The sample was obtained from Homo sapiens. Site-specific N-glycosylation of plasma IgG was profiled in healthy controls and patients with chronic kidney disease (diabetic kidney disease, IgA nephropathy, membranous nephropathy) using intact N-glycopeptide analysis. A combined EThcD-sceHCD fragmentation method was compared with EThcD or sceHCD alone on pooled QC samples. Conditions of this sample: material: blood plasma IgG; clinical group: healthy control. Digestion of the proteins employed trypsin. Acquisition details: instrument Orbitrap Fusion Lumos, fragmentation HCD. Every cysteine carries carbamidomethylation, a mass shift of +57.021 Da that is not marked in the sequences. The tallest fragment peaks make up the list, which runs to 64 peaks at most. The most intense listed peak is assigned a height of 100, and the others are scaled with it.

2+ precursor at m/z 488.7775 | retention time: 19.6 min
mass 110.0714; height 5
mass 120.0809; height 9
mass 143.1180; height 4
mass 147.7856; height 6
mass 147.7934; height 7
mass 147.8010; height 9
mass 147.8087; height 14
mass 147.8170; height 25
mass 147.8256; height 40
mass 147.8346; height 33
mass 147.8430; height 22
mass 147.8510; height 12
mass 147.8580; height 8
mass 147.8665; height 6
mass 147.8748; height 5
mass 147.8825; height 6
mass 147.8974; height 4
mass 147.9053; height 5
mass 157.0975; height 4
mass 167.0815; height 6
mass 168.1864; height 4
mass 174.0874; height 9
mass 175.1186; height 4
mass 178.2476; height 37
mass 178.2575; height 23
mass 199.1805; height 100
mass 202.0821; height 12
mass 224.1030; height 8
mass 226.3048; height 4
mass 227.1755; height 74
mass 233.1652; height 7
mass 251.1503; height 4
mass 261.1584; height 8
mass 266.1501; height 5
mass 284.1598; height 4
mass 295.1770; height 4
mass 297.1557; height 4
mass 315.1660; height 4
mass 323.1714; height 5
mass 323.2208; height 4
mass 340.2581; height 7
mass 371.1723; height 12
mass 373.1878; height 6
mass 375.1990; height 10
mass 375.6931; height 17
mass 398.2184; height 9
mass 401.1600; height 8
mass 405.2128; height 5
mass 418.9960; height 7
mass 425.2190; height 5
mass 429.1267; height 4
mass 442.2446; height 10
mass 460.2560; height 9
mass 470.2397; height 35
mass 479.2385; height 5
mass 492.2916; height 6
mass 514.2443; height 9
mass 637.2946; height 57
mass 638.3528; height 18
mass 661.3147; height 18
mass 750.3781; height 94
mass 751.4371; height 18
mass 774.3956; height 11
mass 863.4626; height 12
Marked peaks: 175.1186 [y1 +R], 425.2190 [y3 +YS], 637.2946 [y5 +DP], 750.3781 [y6 +L], 375.6931 [y6++], 863.4626 [y7 +L], 227.1755 [b2 +IL], 340.2581 [b3 +L], 199.1805 [a2]
Possible peptides:
1. ILLDPYSR [45%]
2. LILFDEAR [15%]
3. none of these [40%]
Different peptides fit this precursor.
Observed mass: 975.540 Da